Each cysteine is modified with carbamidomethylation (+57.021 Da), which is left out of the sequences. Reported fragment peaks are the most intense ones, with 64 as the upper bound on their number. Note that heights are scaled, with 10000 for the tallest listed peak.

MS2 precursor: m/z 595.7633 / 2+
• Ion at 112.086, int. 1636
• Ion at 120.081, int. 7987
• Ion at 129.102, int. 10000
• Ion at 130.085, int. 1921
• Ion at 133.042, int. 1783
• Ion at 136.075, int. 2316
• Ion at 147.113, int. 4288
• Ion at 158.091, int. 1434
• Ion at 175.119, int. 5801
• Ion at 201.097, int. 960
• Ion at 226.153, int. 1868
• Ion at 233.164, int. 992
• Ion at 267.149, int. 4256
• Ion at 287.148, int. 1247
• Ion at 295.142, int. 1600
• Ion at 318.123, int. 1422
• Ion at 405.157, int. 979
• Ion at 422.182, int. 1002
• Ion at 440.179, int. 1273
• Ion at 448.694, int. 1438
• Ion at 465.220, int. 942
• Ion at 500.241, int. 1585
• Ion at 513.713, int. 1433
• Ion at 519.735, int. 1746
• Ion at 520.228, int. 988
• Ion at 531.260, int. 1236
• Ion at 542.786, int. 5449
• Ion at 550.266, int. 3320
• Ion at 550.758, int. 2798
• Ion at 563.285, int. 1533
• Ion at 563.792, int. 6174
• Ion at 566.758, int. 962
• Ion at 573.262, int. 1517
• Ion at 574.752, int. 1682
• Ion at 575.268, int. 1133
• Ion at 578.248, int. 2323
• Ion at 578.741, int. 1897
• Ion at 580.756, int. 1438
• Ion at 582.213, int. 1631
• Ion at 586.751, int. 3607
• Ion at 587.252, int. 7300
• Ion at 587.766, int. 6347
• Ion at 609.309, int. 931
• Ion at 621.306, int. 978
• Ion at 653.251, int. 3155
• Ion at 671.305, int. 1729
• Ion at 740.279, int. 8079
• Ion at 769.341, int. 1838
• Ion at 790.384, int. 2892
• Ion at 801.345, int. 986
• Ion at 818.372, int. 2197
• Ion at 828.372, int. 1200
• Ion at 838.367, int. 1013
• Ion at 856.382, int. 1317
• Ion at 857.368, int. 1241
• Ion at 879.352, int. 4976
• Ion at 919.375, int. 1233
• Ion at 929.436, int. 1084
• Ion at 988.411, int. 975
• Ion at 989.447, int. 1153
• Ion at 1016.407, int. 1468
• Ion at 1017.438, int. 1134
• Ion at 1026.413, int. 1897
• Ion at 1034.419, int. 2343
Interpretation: FFRSACSCR - firm
Mods: only the fixed ones; Theoretical neutral mass: 1189.5121 Da; Precursor error: -0.0 ppm
Marked peaks:
112.086,R-NH3 immonium
120.081,F immonium
133.042,C(cam) immonium
158.091,y1-NH3
175.119,y1
267.149,a2
295.142,b2
318.123,y2-NH3
405.157,y3-NH3
422.182,y3
440.179,y7-NH3^2
448.694,y7^2
513.713,y8-NH3^2
582.213,y4
586.751,precursor-H2O^2
587.252,precursor-NH3^2
609.309,b5
653.251,y5
740.279,y6
769.341,b6
838.367,b7-H2O
856.382,b7
879.352,y7-NH3
988.411,a8
1016.407,b8
1026.413,y8-NH3

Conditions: Fragmented by HCD. These are synthetic peptides, not a digest.